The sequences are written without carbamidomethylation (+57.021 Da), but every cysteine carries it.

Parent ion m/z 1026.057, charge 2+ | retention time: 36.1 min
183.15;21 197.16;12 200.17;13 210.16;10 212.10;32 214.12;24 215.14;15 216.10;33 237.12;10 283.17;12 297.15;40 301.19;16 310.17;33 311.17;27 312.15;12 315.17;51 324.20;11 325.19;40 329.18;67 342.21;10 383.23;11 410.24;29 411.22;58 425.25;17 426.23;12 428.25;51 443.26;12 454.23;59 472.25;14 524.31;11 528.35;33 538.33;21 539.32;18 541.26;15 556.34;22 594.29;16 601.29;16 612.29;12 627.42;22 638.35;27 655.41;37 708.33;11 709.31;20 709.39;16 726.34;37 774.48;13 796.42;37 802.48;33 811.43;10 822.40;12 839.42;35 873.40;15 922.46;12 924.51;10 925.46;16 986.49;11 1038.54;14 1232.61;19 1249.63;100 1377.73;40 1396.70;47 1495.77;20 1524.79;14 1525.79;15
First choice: KVNTLVFPNLESANITYK (confident)
Cleavages seen: 13 of 17
Assigned peaks:
y2	310.17
y3	411.22
y4	524.31
y5	638.35
y6	709.39
y7	796.42
y8	925.46
y9	1038.54
y11	1249.63
y12	1396.70
y13	1495.77
b3	342.21
b4	443.26
b5	556.34
b6	655.41
b7	802.48
y11-17	1232.61
b2-18	210.16
b3-18	324.20
b3-17	325.19
b4-18	425.25
b4-17	426.23
b5-18	538.33
b5-17	539.32
a2	200.17
a5	528.35
a6	627.42
a7	774.48
internal-PN	212.10
internal-VN	214.12
internal-TL	215.14
internal-NT	216.10
internal-VNT-18	297.15
internal-NTL-18	311.17
internal-VNT	315.17
internal-NTL	329.18
internal-VNTL	428.25
internal-PNLE	454.23
internal-FPNL	472.25
internal-PNLES	541.26
internal-PNLESA	612.29

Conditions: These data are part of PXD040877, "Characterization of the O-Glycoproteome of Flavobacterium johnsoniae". The sample was sourced from Flavobacterium johnsoniae UW101. The study characterises the O-glycoproteome of the gliding Bacteroidota bacterium Flavobacterium johnsoniae, identifying glycosylation sites and the major glycan structure. Cells were fractionated into membrane (cell envelope), soluble and culture fluid fractions. Each fraction was separated by SDS-PAGE into 12 bands and analysed. Sample conditions: strain: UW101; material: soluble fraction; extract: SDS-PAGE gel bands, trypsin digest. The protein sample was treated with trypsin for digestion. Measured on Orbitrap Fusion Lumos.